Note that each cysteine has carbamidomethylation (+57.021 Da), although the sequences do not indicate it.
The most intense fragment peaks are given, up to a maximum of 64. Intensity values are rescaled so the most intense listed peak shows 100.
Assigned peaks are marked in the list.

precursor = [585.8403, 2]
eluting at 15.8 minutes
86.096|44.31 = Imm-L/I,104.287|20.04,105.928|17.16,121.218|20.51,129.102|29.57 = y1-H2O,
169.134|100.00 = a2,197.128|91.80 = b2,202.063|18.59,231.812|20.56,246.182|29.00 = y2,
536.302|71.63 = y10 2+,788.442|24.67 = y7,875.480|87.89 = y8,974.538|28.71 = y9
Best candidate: VPVSSENVIVK (prob. 99%)
Modifications: none; Chemical formula: C52H91N13O17; Calculated mass: 1169.6656 Da; Precursor error: +0.4 ppm; Bond coverage: 5 of 10; Measured neutral mass: 1169.666 Da; Order not fixed by the main ion series: S5-I9, V10-K11

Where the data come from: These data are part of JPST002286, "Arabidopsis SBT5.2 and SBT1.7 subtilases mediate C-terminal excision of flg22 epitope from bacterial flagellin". Apoplastic fluid or o-chlorophenol-extracted culture medium proteins (or gel pieces) reduced with TCEP, alkylated, Lys-C/trypsin digested, C18 desalted; flagellin digests extracted without trypsin. Nano-LC C18, Q Exactive DDA, HCD top10. Sample details: organism: Arabidopsis thaliana; strain: Columbia; material: native 2D gel piece of submerged culture medium; genotype: wild type; medium: B5 liquid medium with 1% sucrose; extract: in-gel Lys-C/trypsin digest. The proteins had been digested by trypsin. These are HCD spectra acquired on Q Exactive.